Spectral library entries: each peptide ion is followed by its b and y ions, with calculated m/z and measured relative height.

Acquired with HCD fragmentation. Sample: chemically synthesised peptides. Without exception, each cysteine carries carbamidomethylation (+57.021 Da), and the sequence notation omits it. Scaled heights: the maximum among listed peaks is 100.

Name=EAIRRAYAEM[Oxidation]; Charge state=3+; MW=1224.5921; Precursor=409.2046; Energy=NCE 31
# Product m/z,height (%),ion
166.053,31,y1
201.087,4,b2
313.690,5,b5^2
349.209,6,b6^2
430.741,28,b7^2
466.259,66,b8^2
513.263,7,y8^2
530.780,100,b9^2
860.474,2,b7

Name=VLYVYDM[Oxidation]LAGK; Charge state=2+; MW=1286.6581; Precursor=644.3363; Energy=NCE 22
# Product m/z,height (%),ion
147.113,2,y1
204.134,17,y2
213.160,75,b2
275.171,7,y3
376.223,49,b3
388.255,3,y4
407.194,2,y7^2
475.292,18,b4
535.291,4,y5
538.260,62,y9^2
594.802,9,y10^2
638.355,3,b5
650.318,19,y6
813.381,86,y7
912.450,49,y8
1013.501,2,b8
1075.513,100,y9
1084.538,6,b9
1188.597,5,y10

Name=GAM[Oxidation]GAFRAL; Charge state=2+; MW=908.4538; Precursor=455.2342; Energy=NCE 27
# Product m/z,height (%),ion
129.066,6,b2
132.102,8,y1
203.139,3,y2
276.101,15,b3
333.123,3,b4
391.205,27,y7^2
404.160,3,b5
426.723,2,y8^2
506.309,32,y4
577.346,18,y5
634.367,100,y6
707.329,2,b7
781.403,14,y7

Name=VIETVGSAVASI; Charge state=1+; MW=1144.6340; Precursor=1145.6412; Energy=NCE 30
# Product m/z,height (%),ion
213.160,67,b2
342.202,41,b3
443.250,100,b4
542.318,47,b5
599.340,27,b6
686.372,39,b7
703.398,29,y8
757.409,67,b8
856.477,37,b9

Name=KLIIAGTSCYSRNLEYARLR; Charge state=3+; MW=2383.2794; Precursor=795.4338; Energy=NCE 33
# Product m/z,height (%),ion
175.119,28,y1
242.186,20,b2
288.203,12,y2
339.706,3,y5^2
355.270,36,b3
468.354,11,b4
539.392,6,b5
678.405,7,y5
789.427,8,b14^2
800.904,4,y12^2
844.420,10,y13^2
894.944,7,y14^2
923.455,63,y15^2
958.973,100,y16^2
1015.515,89,y17^2
1072.057,69,y18^2
1128.599,31,y19^2

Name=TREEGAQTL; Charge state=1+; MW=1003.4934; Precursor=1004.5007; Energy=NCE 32
# Product m/z,height (%),ion
258.156,25,b2
387.199,19,b3
516.241,100,b4
644.300,25,b6
772.358,26,b7
873.406,25,b8